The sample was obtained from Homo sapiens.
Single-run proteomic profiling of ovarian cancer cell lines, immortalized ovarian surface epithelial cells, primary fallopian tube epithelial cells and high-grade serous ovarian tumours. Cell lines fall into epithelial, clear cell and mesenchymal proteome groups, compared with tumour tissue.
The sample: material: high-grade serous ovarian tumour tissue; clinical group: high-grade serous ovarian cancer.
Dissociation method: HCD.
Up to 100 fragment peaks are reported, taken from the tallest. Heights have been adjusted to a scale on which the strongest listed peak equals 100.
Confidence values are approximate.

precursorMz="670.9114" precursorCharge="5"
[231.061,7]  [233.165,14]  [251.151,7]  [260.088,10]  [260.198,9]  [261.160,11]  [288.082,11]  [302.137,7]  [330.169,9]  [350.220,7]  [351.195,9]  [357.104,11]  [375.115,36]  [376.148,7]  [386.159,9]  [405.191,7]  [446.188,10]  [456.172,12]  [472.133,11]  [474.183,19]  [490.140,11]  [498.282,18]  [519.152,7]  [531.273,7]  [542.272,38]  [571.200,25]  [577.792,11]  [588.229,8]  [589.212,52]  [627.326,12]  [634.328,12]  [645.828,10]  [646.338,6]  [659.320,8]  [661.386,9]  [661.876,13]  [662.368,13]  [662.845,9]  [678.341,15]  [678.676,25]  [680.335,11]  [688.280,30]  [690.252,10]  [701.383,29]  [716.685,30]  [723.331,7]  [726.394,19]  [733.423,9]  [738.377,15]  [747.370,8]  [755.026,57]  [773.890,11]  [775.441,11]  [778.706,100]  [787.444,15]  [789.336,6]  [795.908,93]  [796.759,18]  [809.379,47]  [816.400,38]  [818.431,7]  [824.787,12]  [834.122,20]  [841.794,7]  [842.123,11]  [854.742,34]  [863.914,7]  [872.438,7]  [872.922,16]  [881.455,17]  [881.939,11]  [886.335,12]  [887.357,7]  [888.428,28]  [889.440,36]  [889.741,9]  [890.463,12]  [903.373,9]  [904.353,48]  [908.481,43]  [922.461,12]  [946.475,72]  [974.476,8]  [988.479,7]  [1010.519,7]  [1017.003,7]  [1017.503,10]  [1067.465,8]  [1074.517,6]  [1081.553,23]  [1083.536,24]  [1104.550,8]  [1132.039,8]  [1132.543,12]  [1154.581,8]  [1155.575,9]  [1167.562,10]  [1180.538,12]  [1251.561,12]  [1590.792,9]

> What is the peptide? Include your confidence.
  VDSGN(deam)DVTDIADDGC(cam)PKPPEIAHGYVEHSVR (very high)

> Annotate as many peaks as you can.
231.061 int(N(deam)D), 260.088 int(DSG), 288.082 int(GN(deam)D), 302.137 b3, 330.169 int(TDI), 375.115 int(DSGN(deam)), 446.188 a5, 456.172 b5-H2O, 474.183 b5, 498.282 y4, 542.272 y9 2+, 571.200 b6-H2O, 577.792 y10 2+, 589.212 b6, 627.326 y5, 634.328 y11 2+, 659.320 y17 3+, 678.341 y18 3+, 678.676 y18 3+ 13C, 688.280 b7, 716.685 y19 3+, 726.394 y6, 738.377 y13-H2O 2+, 747.370 y13 2+, 755.026 y20 3+, 778.706 y21 3+, 789.336 b8, 795.908 y14 2+, 816.400 y22 3+, 854.742 y23 3+, 872.438 y7-NH3, 886.335 b9-H2O, 888.428 y24 3+, 889.440 y7, 904.353 b9, 908.481 y16 2+, 946.475 y8, 988.479 y17 2+, 1017.003 y18 2+, 1017.503 y18 2+ 13C, 1074.517 y19 2+, 1083.536 y9, 1132.039 y20 2+, 1132.543 y20 2+ 13C, 1154.581 y10, 1155.575 y10 13C, 1167.562 y21 2+, 1590.792 y14

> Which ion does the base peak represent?
The identity of the m/z 778.706 peak is y21 3+: the last 21 residues (ADDGCPKPPEIAHGYVEHSVR), charge 3+.